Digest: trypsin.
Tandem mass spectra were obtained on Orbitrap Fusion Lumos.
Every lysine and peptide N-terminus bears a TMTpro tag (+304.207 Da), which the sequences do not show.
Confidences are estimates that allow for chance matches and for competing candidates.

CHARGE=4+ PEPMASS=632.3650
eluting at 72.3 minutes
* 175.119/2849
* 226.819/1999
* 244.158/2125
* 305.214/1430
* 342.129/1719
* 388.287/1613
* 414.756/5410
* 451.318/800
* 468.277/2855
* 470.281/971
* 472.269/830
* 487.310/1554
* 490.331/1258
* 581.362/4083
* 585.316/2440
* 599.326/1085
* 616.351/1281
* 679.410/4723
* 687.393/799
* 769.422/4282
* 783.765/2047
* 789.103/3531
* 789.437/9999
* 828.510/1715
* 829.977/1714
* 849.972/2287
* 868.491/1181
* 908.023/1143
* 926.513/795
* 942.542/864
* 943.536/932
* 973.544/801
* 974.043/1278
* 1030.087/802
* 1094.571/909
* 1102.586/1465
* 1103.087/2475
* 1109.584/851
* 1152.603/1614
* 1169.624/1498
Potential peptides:
1) YLMGVGKPEDLVEGVRR (very strong, 99%)
Monoisotopic mass: 2525.4285 Da; Mass error: +0.9 ppm; Explained intensity: 67%; Cleavages seen: 11 of 16; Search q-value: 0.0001; Observed mass: 2525.431 Da; Stretches of unproven order: G6-K7, P8-E9, L11-V12, G14-R16
Ions assigned: 175.119 is y1, 244.158 is y4++, 305.214 is cleaved tag, 342.129 is int PED, 414.756 is y7++, 468.277 is b1, 470.281 is y4-NH3, 472.269 is y8++, 487.310 is y4, 490.331 is int GK, 581.362 is b2, 585.316 is y10++, 599.326 is y5-NH3, 616.351 is y5, 679.410 is b7++, 769.422 is b4, 828.510 is y7, 829.977 is y12++, 849.972 is b10++, 868.491 is b5, 908.023 is y14++, 926.513 is y8-NH3, 943.536 is y8, 973.544 is y15++, 974.043 is y15++ 13C, 1030.087 is y16++, 1152.603 is y10-NH3, 1169.624 is y10